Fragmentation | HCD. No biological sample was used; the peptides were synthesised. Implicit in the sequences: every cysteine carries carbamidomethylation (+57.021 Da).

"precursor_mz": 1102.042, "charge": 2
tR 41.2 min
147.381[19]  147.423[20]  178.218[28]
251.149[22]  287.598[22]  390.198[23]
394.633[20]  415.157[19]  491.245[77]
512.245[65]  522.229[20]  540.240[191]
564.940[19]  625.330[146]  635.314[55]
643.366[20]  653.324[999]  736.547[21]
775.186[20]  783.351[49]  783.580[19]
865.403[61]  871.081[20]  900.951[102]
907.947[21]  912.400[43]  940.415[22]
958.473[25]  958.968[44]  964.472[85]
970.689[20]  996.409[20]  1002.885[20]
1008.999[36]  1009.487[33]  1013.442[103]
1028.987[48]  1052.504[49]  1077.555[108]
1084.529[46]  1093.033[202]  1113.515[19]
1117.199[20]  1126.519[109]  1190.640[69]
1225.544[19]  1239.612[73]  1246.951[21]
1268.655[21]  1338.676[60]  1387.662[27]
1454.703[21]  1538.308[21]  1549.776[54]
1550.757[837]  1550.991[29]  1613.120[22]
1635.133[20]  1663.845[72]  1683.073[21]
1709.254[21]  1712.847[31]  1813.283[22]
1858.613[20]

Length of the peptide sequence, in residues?
Residue count: 19.

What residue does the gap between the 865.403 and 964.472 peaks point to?
Measured gap 99.069 versus residue mass 99.068: a match to valine (V).

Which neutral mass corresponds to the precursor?
Using (m/z − 1.00728) × 2, the mass is 2202.069 Da.

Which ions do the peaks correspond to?
653.324 = b6; 1550.757 = y13; 1093.033 = precursor-18^2; 540.240 = b5; 625.330 = a6; 1126.519 = y9; 1077.555 = b10; 1013.442 = y8; 900.951 = y15^2; 964.472 = b9; 491.245 = y4; 1239.612 = y10; 1663.845 = y14; 1190.640 = b11; 512.245 = a5; 865.403 = b8; 1338.676 = y11; 635.314 = b6-18; 1549.776 = b14; 1052.504 = y18^2; 783.351 = y6; 1028.987 = b18^2; 958.968 = y16^2 isotope; 912.400 = y7; 1008.999 = y17^2; 1712.847 = b15; 958.473 = y16^2; 390.198 = y3; 251.149 = int HL; 522.229 = b5-18; 996.409 = y8-17

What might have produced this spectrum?
VSTDHLPDVIITEEYTNEK - 99%

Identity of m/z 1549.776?
m/z 1549.776, ion b14, the first 14 residues (VSTDHLPDVIITEE), charge 1+.

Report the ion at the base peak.
The peak at m/z 653.324 comes from b6, that is, the first 6 residues (VSTDHL), charge 1+.

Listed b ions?
b5, b6, b8, b9, b10, b11, b14, b15 and b18.

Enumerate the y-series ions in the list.
y3, y4, y6, y7, y8, y9, y10, y11, y13, y14, y15, y16, y17 and y18.